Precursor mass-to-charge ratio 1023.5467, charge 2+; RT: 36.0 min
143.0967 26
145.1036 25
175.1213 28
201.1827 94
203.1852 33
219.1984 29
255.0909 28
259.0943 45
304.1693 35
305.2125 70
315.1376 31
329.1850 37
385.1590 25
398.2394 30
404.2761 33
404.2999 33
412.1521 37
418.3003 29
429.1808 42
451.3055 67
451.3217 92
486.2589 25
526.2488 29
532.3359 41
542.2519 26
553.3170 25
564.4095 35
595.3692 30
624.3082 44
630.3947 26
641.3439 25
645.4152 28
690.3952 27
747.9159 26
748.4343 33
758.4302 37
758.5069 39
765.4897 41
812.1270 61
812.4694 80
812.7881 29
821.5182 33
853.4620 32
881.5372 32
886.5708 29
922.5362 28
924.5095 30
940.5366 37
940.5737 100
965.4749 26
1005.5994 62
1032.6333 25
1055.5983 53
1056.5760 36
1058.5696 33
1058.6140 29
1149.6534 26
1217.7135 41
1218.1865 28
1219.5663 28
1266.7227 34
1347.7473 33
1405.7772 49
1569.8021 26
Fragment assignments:
m/z 451.32: y1
m/z 1405.78: y10
m/z 624.31: b7-NH3
m/z 429.18: b5
m/z 412.15: b5-NH3
m/z 564.41: y2
m/z 821.52: y4
m/z 542.25: b6
m/z 641.34: b7
Match: NAGADLVGGEDLIEQIK(+304.21) - 75%; alternatively something else - 25%
Neutral mass: 2045.079 Da

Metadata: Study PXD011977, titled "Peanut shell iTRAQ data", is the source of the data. Organism of origin: Arachis hypogaea. Conditions of this sample: run type: fraction series; material: shell; extract: high-pH reversed-phase peptide fraction; itraq channels: mixed treatment conditions. For digestion, trypsin was used. MS used: TripleTOF 5600.